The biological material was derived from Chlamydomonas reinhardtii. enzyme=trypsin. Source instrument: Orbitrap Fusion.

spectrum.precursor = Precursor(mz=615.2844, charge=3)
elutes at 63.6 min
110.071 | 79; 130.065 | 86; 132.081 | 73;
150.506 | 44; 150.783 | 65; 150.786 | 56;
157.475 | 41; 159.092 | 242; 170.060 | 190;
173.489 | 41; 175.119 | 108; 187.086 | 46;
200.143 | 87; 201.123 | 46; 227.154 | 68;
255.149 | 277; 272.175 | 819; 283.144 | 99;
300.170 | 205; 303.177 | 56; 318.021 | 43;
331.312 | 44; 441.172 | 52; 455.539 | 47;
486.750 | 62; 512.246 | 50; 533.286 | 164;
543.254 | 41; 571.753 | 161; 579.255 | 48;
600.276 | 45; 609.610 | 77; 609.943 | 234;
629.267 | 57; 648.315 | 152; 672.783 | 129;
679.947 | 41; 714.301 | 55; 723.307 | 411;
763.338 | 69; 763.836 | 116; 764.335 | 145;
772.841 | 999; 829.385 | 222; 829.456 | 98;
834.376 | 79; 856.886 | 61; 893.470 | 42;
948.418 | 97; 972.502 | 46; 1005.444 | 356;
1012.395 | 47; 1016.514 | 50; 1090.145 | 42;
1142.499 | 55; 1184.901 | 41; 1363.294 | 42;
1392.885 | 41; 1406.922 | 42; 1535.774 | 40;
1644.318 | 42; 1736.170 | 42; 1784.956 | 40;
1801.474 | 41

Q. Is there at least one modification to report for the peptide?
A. No, there is none to report.

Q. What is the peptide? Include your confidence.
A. WIVTSDHGNADDMVQR, high, 99%

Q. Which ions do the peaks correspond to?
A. 110.071: immonium H | 159.092: immonium W | 175.119: y1 | 201.123: int. VT | 272.175: a2 | 300.170: b2 | 303.177: y2 | 441.172: int. TSDH | 533.286: y4 | 571.753: y10^2 | 609.610: prec-NH3^3 | 629.267: y11^2 | 648.315: y5 | 672.783: y12^2 | 714.301: y13-H2O^2 | 723.307: y13^2 | 763.338: y6 | 763.836: y14-H2O^2 | 764.335: y14-NH3^2 | 772.841: y14^2 | 829.385: y15^2 | 834.376: y7 | 948.418: y8 | 1005.444: y9 | 1142.499: y10

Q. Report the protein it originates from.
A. phosphoglycerate mutase (2,3-diphosphoglycerate-independent) (CHLRE_06g272050v5, A8HVU5), residues 536 to 551; the same sequence is also encoded elsewhere (other genes: 1).

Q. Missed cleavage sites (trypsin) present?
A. It has none.

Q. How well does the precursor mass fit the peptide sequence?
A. Calculation gives m/z 615.2846, hence an error of -0.3 ppm.